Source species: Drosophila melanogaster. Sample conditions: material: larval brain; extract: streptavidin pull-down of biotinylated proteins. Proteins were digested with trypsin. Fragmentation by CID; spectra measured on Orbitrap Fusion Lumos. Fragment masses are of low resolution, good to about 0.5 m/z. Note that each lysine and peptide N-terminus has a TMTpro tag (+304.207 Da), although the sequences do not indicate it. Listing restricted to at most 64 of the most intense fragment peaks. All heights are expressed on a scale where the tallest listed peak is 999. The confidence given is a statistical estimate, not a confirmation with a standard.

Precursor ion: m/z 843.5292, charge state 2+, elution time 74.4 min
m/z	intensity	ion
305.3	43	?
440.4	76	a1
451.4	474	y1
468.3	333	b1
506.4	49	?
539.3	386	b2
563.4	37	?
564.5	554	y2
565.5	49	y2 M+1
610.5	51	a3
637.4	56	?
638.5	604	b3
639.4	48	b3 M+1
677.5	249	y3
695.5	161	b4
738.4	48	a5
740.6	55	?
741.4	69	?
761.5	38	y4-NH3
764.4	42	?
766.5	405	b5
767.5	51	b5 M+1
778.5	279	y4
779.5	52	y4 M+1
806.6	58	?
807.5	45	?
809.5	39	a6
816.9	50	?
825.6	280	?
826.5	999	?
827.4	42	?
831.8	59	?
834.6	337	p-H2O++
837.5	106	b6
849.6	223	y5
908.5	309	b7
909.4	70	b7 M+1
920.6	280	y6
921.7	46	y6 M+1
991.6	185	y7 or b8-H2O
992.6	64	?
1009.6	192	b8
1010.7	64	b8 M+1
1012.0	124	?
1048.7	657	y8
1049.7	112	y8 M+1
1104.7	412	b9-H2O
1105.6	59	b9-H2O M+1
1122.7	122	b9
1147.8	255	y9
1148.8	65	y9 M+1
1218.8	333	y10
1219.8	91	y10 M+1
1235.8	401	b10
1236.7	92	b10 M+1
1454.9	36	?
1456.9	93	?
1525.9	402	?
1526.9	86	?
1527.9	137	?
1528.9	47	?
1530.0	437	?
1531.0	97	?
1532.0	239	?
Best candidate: YAVGAAATILK
Assignment confidence: 0.99
Modifications: only the fixed ones
Chemical formula: C66[13C]14H134N14[15N]4O20
Monoisotopic mass: 1685.0373 Da
Precursor error: +3.9 ppm
Share of listed intensity explained: 69%
Cleavages seen: 10 of 10
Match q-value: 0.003
Species: Drosophila melanogaster
Stretches of unproven order: none